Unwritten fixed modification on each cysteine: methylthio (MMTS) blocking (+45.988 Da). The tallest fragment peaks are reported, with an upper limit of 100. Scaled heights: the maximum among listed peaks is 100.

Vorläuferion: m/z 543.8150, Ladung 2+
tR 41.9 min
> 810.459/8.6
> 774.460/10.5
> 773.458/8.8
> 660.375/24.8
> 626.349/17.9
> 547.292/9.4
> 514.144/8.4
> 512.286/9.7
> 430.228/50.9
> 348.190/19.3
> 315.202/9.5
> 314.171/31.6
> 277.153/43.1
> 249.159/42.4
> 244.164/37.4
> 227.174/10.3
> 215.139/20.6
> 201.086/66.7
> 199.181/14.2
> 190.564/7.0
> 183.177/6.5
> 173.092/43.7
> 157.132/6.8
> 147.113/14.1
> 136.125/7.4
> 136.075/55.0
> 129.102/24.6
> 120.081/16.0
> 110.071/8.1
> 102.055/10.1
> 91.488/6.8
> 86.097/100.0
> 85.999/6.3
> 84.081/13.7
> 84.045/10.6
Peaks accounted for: 147.113 is y1 +K, 244.164 is y2 +P, 315.202 is y3 +A, 547.292 is y5 +MT, 660.375 is y6 +I, 773.458 is y7 +I, 201.086 is b2 +AE, 314.171 is b3 +L, 129.102 is y1-18, 173.092 is a2, 199.181 is int(LI-28), 227.174 is int(LI), 84.045 is Imm-E-18, 84.081 is Imm-K-17, 86.097 is Imm-L/I, 102.055 is Imm-E
Hits:
* AELIIMTAPK [99%]
Modifications: none
Elemental formula: C49H87N11O14S
Theoretical neutral mass: 1085.6155 Da
Error: -0.0 ppm
Bonds covered: 7 of 9
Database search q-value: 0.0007
Source protein: Twitchin-like (LOC103512394, A0A1S4EFF8)
Protein positions: 558-567
Species: Diaphorina citri
Measured neutral mass: 1085.615 Da
Order not fixed by the main ion series: A1-E2, M6-T7

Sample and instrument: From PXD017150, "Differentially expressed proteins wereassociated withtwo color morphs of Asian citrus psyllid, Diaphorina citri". organism=Diaphorina citri. Proteolytic enzyme: trypsin. Analysis was carried out on Q Exactive.